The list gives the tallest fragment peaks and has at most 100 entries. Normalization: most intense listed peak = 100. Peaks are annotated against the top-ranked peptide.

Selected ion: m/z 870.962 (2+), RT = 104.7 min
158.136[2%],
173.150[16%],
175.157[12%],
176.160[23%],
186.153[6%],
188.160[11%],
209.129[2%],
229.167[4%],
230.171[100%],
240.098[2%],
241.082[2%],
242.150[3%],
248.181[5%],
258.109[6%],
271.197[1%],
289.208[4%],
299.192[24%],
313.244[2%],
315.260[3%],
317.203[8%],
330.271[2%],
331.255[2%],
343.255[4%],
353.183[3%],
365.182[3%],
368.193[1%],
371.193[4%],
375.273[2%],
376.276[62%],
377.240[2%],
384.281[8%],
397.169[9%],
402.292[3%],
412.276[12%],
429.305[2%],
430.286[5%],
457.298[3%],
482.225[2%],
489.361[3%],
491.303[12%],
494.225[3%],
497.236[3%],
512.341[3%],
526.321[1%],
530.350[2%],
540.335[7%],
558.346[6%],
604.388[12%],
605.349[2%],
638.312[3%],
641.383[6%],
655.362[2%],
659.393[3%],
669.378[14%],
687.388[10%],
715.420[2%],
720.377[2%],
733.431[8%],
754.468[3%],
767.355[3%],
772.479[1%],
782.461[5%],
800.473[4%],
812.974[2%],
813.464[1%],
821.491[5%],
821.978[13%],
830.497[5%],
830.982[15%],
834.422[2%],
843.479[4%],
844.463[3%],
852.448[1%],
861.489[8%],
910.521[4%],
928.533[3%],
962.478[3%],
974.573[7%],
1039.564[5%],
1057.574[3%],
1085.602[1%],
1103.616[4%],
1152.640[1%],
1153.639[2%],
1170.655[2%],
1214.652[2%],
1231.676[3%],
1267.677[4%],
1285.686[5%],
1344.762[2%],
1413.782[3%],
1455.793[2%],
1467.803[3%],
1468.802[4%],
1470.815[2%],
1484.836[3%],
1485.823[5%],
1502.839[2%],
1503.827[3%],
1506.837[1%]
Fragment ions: cleaved tag (230.171), int IQE-H2O (353.183), int IQE (371.193), y1 (376.276), b1 (397.169), b2-H3PO4 (412.276), y2 (491.303), b3-H3PO4 (540.335), y3 (604.388), b3 (638.312), b4-H3PO4 (669.378), y4-H2O (715.420), y4 (733.431), b4 (767.355), b5-H3PO4 (782.461), parent-H3PO4 2+ (821.978), y5-H2O (843.479), y5-NH3 (844.463), y5 (861.489), b6-H3PO4 (910.521), y6 (974.573), b7-H3PO4 (1039.564), y7-H2O (1085.602), y7 (1103.616), b8-H3PO4 (1152.640), b8-H3PO4 isotope (1153.639), y8-NH3 (1214.652), y8 (1231.676), b9-H3PO4 (1267.677), y9 (1344.762)
Plausible peptides: {"(+229.16)-S(+79.97)IQEIQELDK(+229.16)": "99%"}
Monoisotopic mass: 1739.9112 Da
Explained intensity: 52%
Source protein: Rho GDP-dissociation inhibitor 1 (Arhgdia, Q99PT1)
Position in protein: 34-43
Residues whose order the peaks leave open: none

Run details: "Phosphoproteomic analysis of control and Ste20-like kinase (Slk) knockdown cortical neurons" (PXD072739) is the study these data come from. The sample is from Mus musculus. Recorded for this sample: material: cultured cortical neurons; time: 14-15 days in vitro; medium: Basal Medium Eagle with B-27, FBS, glucose, L-glutamine; extract: phosphopeptide enrichment; mixed conditions: control vector (channels 126-128C) and Slk knockdown shRNA (channels 129N-131). Proteins were subjected to digestion with trypsin. The fragmentation method was HCD, and the measurements were made on Q Exactive.